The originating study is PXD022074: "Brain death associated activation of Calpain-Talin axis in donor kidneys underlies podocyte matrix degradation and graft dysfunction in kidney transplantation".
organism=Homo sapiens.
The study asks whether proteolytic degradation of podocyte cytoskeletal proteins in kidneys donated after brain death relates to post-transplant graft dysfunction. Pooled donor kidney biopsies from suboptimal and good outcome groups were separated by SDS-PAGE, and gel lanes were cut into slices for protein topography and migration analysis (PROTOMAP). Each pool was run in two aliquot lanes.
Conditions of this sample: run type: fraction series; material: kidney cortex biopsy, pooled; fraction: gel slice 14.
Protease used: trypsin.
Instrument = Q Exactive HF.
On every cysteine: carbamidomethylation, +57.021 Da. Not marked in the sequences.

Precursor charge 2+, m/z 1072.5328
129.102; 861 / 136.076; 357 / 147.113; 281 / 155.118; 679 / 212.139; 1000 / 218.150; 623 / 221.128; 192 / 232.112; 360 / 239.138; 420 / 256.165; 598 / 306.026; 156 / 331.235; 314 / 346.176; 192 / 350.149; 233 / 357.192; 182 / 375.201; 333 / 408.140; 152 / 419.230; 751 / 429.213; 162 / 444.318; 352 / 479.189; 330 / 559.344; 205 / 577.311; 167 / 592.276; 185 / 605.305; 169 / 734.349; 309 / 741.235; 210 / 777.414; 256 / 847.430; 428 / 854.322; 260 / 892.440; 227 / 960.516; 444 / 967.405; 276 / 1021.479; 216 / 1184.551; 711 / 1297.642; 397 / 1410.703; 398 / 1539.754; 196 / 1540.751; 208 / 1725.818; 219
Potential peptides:
1. (+26.02)-TKYWELIYEDSMDLIAK, highly likely, 85%
Theoretical neutral mass: 2143.0547 Da
Error: -1.7 ppm
Explained intensity: 73%
Cleavages seen: 14 of 16
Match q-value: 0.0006
Protein match: Citrate synthase, mitochondrial (CS, O75390)
Location: 192-208
Precursor neutral mass: 2143.051 Da
Order taken from the database: T1-K2, S11-M12
Annotated peaks: y1-H2O = 129.102; Imm-Y = 136.076; y1 = 147.113; y2 = 218.150; b2-NH3 = 239.138; b2 = 256.165; y3 = 331.235; internal YW = 350.149; internal YED = 408.140; b3 = 419.230; internal WEL = 429.213; y4 = 444.318; internal YWE = 479.189; y5 = 559.344; a4 = 577.311; internal YWEL = 592.276; b4 = 605.305; b5 = 734.349; y7 = 777.414; b6 = 847.430; y8 = 892.440; b7 = 960.516; y9 = 1021.479; y10 = 1184.551; y11 = 1297.642; y12 = 1410.703; y13 = 1539.754; y13 M+1 = 1540.751; y14 = 1725.818